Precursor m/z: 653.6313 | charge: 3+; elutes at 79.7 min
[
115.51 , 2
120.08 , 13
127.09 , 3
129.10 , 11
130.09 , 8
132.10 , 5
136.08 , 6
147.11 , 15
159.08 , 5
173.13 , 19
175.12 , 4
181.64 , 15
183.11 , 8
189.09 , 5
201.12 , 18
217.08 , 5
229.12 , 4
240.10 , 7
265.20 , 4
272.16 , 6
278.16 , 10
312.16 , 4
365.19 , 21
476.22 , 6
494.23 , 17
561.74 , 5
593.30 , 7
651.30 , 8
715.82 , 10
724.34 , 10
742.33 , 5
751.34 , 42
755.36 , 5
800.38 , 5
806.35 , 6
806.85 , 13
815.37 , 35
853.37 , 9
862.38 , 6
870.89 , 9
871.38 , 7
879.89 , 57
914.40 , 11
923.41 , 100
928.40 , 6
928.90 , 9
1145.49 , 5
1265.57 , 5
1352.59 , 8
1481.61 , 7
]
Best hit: LSEQAERYEEMVESMK
Confidence: 99%
PTMs: none; Monoisotopic mass: 1957.8761 Da; Precursor error: -2.1 ppm; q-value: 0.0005; Measured neutral mass: 1957.872 Da; Residues the ladder does not order: Y8-E9
Annotation: 129.10 y1-H2O | 130.09 y1-NH3 | 136.08 immonium Y | 147.11 y1 | 173.13 a2 | 183.11 b2-H2O | 189.09 int SE-CO | 201.12 b2 | 217.08 int SE | 229.12 int VE | 278.16 y2 | 312.16 b3-H2O | 365.19 y3 | 476.22 y4-H2O | 494.23 y4 | 593.30 y5 | 651.30 y10^2+ | 715.82 y11^2+ | 724.34 y6 | 742.33 y12-H2O^2+ | 751.34 y12^2+ | 806.35 y13-H2O^2+ | 806.85 y13-NH3^2+ | 815.37 y13^2+ | 853.37 y7 | 870.89 y14-H2O^2+ | 871.38 y14-NH3^2+ | 879.89 y14^2+ | 914.40 y15-H2O^2+ | 923.41 y15^2+ | 1145.49 y9

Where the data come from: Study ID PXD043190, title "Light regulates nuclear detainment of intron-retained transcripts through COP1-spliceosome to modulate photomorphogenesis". Organism: Arabidopsis thaliana. Experimental condition: genotype: DCS3 overexpression (HA tag); treatment: immunoprecipitation bait DCS3 (HA tag). Proteins were digested with trypsin. Instrument: Orbitrap Fusion; fragmentation: HCD.